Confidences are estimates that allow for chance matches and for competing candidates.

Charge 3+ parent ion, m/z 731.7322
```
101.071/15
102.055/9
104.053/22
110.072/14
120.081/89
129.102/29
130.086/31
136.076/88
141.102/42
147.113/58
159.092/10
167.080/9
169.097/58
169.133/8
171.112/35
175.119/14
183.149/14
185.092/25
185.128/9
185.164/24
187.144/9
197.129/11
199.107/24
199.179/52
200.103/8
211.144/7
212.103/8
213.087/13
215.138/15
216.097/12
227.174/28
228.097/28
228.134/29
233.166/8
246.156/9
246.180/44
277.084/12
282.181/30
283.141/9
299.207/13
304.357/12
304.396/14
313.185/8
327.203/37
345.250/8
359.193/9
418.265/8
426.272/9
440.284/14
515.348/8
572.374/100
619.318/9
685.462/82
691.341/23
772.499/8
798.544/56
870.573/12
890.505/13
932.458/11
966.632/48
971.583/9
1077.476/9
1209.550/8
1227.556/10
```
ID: GSTLLM[Oxidation]EYTTNPAILGGLVVK
Confidence: 99%
Calculated mass: 2192.1763 Da | Error: -0.7 ppm | Matched intensity: 70% | Bonds covered: 10 of 20 | Precursor neutral mass: 2192.175 Da | Stretches of unproven order: G1-L4, L5-M6, E7-N11, P12-A13, G17-L18
Labelled peaks: 147.113: y1 +K | 246.180: y2 +V | 345.250: y3 +V | 515.348: y5 +GL | 572.374: y6 +G | 685.462: y7 +L | 798.544: y8 +I | 966.632: y10 +PA | 359.193: b4 | 619.318: b6 +LM[Oxidation] | 1227.556: b11 | 129.102: y1-H2O | 130.086: y1-NH3 | 228.097: b3-H2O | 1209.550: b11-H2O | 141.102: int(PA-CO) | 169.097: int(PA) | 171.112: int(LG) | 185.128: int(AI) | 187.144: int(TL-CO) | 197.129: int(TL-H2O) | 199.179: int(LL-CO) | 212.103: int(NP) | 215.138: int(TL) | 216.097: int(TN) | 227.174: int(LL) | 228.134: int(LGG) | 277.084: int(M[Oxidation]E) | 282.181: int(PAI) | 283.141: int(NPA) | 327.203: int(GGLV) | 102.055: immonium E | 104.053: immonium M | 136.076: immonium Y

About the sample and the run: The sample was prepared from Prorocentrum donghaiense. The sample: material: cells (field phytoplankton); setting: coastal sea, dinoflagellate bloom area; extract: tryptic peptides, high-pH reversed-phase fraction. For digestion, trypsin was used. Instrument: Q Exactive HF, HCD.